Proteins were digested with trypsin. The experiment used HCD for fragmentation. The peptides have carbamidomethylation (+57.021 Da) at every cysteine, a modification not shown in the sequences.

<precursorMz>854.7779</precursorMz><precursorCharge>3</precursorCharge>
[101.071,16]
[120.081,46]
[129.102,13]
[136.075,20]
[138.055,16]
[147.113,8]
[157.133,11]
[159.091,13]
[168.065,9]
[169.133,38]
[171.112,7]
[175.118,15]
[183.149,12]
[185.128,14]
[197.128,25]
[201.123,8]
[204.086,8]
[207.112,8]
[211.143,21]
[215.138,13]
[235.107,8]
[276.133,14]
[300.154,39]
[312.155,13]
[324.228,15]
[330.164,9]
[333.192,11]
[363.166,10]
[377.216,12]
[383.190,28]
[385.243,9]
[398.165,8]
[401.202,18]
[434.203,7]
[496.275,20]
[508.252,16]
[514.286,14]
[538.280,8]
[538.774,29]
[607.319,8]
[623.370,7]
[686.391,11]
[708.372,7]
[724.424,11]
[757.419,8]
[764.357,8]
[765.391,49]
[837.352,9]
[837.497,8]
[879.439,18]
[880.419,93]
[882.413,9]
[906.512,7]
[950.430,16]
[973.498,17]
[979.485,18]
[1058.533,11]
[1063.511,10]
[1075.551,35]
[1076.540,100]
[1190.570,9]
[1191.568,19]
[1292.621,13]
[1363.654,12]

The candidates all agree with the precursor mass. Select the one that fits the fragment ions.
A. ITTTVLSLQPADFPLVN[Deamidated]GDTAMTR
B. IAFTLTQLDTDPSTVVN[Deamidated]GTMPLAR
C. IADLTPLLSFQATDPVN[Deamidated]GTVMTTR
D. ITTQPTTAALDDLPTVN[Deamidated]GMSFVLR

C, peptide IADLTPLLSFQATDPVN[Deamidated]GTVMTTR. Compare the matched b and y ions: 2 for A, 2 for B, 19 for C and 2 for D.

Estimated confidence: confident
Fragment annotation: 175.12 = y1, 377.22 = y3, 508.25 = y4, 607.32 = y5, 708.37 = y6, 765.39 = y7, 880.42 = y8, 979.49 = y9, 1076.54 = y10, 538.77 = y10^2, 1191.57 = y11, 1292.62 = y12, 1363.65 = y13, 1075.55 = y20^2, 185.13 = b2, 300.15 = b3, 514.29 = b5, 724.42 = b7, 837.50 = b8, 1058.53 = y10-18, 496.28 = b5-18, 157.13 = a2, 169.13 = internal-PV-28, 183.15 = internal-PL-28, 197.13 = internal-PV, 201.12 = internal-LS, 207.11 = internal-SF-28, 211.14 = internal-PL, 215.14 = internal-LT, 235.11 = internal-SF, 276.13 = internal-FQ, 312.16 = internal-DPV, 324.23 = internal-PLL, 330.16 = internal-DLT, 363.17 = internal-SFQ, 401.20 = internal-ADLT, 434.20 = internal-SFQA, 686.39 = internal-PLLSFQ, 101.07 = imm Q, 120.08 = imm F